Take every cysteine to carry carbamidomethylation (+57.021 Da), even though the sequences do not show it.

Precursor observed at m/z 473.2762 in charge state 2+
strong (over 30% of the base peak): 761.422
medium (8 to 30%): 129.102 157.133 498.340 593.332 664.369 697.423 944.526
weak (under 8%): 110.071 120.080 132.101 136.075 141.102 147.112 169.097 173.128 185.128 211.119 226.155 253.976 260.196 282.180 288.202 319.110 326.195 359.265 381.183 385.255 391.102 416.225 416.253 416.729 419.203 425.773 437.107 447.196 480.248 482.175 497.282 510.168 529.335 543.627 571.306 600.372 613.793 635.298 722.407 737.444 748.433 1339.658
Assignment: ALPALVM(ox)SK
Certainty: secure
Mods: oxidation on M7; Formula: C42H76N10O12S; Monoisotopic mass: 944.5365 Da; Precursor error: +1.4 ppm; Explained intensity: 66%; From protein: Large ribosomal subunit protein uL4 (RPL4, P36578); Residues: 132-140; Order not shown by the fragments: A1-L2, M7-S8
Peaks accounted for: 129.102 (y1-H2O); 141.102 (int. PA-CO); 147.112 (y1); 157.133 (a2); 169.097 (int. PA); 185.128 (b2); 282.180 (b3); 381.183 (y3); 416.253 (y4-CH4SO); 480.248 (y4); 529.335 (y5-CH4SO); 593.332 (y5); 600.372 (y6-CH4SO); 664.369 (y6); 697.423 (y7-CH4SO); 761.422 (y7)

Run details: Origin (species): Homo sapiens. Data were acquired on peptides that had not been treated with a protease. The measurements were made on Orbitrap Fusion Lumos.